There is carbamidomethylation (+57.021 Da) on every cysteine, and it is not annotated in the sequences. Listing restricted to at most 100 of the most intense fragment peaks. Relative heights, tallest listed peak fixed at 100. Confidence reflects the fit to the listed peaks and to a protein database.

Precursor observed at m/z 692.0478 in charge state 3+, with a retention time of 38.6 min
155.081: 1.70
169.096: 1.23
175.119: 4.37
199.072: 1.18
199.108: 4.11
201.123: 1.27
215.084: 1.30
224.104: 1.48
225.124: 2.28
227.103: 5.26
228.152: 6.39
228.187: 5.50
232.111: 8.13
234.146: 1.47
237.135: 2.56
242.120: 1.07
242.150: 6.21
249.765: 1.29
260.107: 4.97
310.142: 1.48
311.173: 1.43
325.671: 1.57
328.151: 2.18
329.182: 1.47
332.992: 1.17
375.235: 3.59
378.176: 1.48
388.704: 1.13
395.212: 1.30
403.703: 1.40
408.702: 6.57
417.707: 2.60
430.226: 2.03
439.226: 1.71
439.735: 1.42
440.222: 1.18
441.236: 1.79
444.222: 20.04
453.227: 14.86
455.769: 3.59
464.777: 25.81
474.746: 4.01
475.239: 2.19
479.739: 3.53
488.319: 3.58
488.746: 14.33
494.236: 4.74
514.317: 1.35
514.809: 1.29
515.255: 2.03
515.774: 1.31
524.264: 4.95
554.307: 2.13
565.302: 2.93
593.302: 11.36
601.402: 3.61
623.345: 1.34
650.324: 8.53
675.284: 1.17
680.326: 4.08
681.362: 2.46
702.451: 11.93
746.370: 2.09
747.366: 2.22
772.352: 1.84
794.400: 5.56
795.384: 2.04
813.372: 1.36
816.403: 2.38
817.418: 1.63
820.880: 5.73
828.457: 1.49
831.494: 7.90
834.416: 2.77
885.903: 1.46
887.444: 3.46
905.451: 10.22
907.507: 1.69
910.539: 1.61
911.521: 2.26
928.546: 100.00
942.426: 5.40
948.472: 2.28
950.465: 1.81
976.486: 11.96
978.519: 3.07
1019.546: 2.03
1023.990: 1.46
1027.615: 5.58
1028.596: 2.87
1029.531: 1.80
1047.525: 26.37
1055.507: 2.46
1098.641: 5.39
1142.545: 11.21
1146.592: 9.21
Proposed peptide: VHEQVGPSAAAVPETLLSLR
Estimated confidence: 0.99
Alternatives: none
Formula: C91H152N26O29
Calculated mass: 2073.1219 Da
Precursor mass error: -0.1 ppm
Matched intensity: 70%
Bond coverage: 15 of 19
Protein: Prominin 2 (PROM2, F6U065)
Residues: 256-275
Organism: Equus caballus
Precursor neutral mass: 2073.122 Da
Order taken from the database: V1-H2, E3-Q4, P7-S8, S18-L19
Peak identities: GP internal at 155.081, y1 at 175.119, PE-28 internal at 199.108, LS internal at 201.123, PE internal at 227.103, b2 at 237.135, PET-18 internal at 310.142, PET internal at 328.151, y3 at 375.235, b8-18(2+) at 408.702, b8(2+) at 417.707, PETL internal at 441.236, b9-18(2+) at 444.222, b9(2+) at 453.227, y8-18(2+) at 455.769, y8(2+) at 464.777, b10-18(2+) at 479.739, y4 at 488.319, b10(2+) at 488.746, b4 at 494.236, b11-18(2+) at 515.255, b11(2+) at 524.264, b5 at 593.302, y5 at 601.402, b6 at 650.324, y6 at 702.451, b8-18 at 816.403, y7 at 831.494, b8 at 834.416, b9-18 at 887.444, b9 at 905.451, y8-18 at 910.539, y8-17 at 911.521, y8 at 928.546, b10 at 976.486, y9 at 1027.615, b11 at 1047.525, b12 at 1146.592
Probably co-isolated: LQSLFDSPDFSK (2+), giving y2 at 234.146, b2 at 242.150, b3 at 329.182, y6 at 680.326, y8 at 942.426, y9 at 1055.507

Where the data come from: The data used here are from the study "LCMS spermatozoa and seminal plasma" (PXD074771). Sample from Equus caballus. Proteolytic enzyme: trypsin. Instrument: Q Exactive HF, HCD.